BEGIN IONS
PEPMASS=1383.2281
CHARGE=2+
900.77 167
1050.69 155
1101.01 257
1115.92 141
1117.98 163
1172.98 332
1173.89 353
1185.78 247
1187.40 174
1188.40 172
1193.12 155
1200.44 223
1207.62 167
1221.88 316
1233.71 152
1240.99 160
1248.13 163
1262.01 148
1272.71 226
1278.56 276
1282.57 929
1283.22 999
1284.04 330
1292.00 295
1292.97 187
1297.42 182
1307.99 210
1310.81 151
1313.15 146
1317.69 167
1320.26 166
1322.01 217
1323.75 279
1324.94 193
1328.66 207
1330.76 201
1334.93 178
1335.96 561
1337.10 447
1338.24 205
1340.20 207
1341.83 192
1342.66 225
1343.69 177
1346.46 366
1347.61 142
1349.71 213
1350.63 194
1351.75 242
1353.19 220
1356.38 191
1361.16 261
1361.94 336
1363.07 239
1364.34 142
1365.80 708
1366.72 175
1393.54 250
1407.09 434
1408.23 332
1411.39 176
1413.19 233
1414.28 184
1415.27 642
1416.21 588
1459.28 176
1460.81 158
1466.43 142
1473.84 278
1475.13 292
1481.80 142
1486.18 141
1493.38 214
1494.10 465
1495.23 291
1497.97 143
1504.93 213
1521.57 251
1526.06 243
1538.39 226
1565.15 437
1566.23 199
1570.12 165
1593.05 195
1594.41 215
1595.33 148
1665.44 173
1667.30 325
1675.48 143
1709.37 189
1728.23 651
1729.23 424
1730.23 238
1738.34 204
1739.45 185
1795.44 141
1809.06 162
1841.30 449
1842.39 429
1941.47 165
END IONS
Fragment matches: 900.77 (y9) | 1115.92 (y11 +NT) | 1172.98 (y12 +G) | 1335.96 (y13 +Y) | 1407.09 (y14 +A) | 1494.10 (y15 +S) | 1565.15 (y16 +A) | 1728.23 (y17 +Y) | 1841.30 (y18 +I) | 1337.10 (y13 isotope) | 1408.23 (y14 isotope) | 1495.23 (y15 isotope) | 1566.23 (y16 isotope) | 1729.23 (y17 isotope) | 1842.39 (y18 isotope)
Possible identities:
#1 QIDDGLIAVIYASAYGNTAALAQAISR	very likely
Modifications: none; Monoisotopic mass: 2764.4396 Da; Precursor mass error: +0.8 ppm; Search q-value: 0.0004; Order not fixed by the main ion series: Q1-V9, N17-T18, A19-R27

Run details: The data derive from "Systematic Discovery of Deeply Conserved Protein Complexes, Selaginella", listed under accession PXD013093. Sample organism: Selaginella moellendorffii. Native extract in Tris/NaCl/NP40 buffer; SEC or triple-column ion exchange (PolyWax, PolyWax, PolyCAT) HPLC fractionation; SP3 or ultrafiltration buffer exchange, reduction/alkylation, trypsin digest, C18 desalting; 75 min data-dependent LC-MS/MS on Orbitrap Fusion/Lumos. Conditions of this sample: run type: fraction series; material: green tissue; extract: native protein extract, size exclusion chromatography; fraction: SEC fraction 23. Digestion was done with trypsin. Data acquired on Orbitrap Fusion Lumos. Fragment m/z values are accurate only to about 0.5.